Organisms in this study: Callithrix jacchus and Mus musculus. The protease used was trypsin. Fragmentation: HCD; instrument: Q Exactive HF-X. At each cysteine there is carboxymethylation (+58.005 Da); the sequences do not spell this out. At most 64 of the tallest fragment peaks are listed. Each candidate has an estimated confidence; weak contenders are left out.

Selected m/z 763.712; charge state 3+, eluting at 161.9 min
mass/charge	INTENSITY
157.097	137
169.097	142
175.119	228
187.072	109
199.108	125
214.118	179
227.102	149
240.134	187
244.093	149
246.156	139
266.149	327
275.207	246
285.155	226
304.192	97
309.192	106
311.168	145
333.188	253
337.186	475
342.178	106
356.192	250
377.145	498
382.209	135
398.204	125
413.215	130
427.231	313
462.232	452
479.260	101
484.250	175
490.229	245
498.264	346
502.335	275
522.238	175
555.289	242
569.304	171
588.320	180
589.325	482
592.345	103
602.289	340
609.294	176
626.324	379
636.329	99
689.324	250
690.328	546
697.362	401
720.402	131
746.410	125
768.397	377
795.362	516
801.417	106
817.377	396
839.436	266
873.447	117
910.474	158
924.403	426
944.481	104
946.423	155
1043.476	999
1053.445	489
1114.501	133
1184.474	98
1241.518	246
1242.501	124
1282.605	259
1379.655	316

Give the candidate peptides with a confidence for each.
AAAAAAAAGAAAAPPAAPEGASPGDSAR
Confidence: firm, 99%

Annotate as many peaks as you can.
169.097 = int(AP), 175.119 = y1, 187.072 = int(EG), 199.108 = int(PE-CO), 214.118 = b3, 227.102 = int(PE), 240.134 = int(AAP), 246.156 = y2, 266.149 = int(APP), 285.155 = b4, 311.168 = int(AAAP), 333.188 = y3, 337.186 = int(AAPP), 356.192 = b5, 427.231 = b6, 498.264 = b7, 522.238 = y11++, 569.304 = b8, 602.289 = y6, 626.324 = b9, 689.324 = y7, 690.328 = y15++, 697.362 = b10, 768.397 = b11, 817.377 = y9, 839.436 = b12, 910.474 = b13, 946.423 = y10, 1043.476 = y11, 1114.501 = y12, 1282.605 = y14, 1379.655 = y15

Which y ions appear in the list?
y1, y2, y3, y6, y7, y9, y10, y11, y12, y14 and y15.

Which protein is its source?
Caskin-1 (CASKIN1, F7E897, Callithrix jacchus), residues 1345 to 1372.

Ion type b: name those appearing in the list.
b3, b4, b5, b6, b7, b8, b9, b10, b11, b12 and b13.

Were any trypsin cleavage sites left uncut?
The peptide contains none.